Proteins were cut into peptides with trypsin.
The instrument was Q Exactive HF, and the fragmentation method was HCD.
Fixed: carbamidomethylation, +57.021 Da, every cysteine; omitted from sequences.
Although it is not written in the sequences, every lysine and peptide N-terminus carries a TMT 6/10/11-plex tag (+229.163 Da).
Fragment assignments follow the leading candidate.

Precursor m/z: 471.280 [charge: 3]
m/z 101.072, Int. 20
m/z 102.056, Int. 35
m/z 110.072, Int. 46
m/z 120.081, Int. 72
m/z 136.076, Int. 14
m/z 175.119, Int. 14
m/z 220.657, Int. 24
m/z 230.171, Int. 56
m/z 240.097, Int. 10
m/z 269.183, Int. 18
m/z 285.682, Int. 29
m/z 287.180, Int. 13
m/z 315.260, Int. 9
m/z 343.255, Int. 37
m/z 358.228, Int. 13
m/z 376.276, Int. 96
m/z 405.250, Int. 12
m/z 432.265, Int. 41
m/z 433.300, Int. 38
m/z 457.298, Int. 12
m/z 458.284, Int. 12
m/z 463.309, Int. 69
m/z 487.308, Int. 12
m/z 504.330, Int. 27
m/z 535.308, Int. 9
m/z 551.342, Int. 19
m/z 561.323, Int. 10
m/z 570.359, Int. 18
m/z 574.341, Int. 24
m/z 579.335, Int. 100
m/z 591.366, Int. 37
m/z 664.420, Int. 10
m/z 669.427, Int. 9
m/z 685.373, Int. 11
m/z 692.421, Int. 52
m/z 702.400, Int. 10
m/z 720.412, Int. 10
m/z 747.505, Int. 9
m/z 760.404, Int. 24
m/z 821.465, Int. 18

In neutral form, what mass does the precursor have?
Using (m/z − 1.00728) × 3, the mass is 1410.818 Da.

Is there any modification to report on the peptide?
Modifications to report: none.

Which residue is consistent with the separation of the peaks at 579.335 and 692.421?
Gap of 113.086 observed, consistent with residue mass 113.084 for leucine or isoleucine (L/I).

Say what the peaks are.
ion	m/z
y1 +K	376.276
y2 +S	463.309
y3 +Q	591.366
y4 +E	720.412
b2 +TT	432.265
b3 +F	579.335
b4 +L	692.421
b5 +E	821.465
y3-NH3	574.341
y3-H2O²⁺	287.180
y4-H2O	702.400
b3-H2O	561.323
a3	551.342
a4	664.420
imm Q	101.072
imm E	102.056
imm F	120.081
tag ion	230.171

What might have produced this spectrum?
{"TTFLEQSK": "99%"}

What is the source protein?
ADP-ribosylation factor-related protein 1 (Arfrp1, Q63055), residues 31 to 38.

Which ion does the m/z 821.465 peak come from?
The identity of the m/z 821.465 peak is b5: the first 5 residues (TTFLE), charge 1+.

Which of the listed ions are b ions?
b2, b3, b4 and b5.

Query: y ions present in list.
y1, y2, y3 and y4.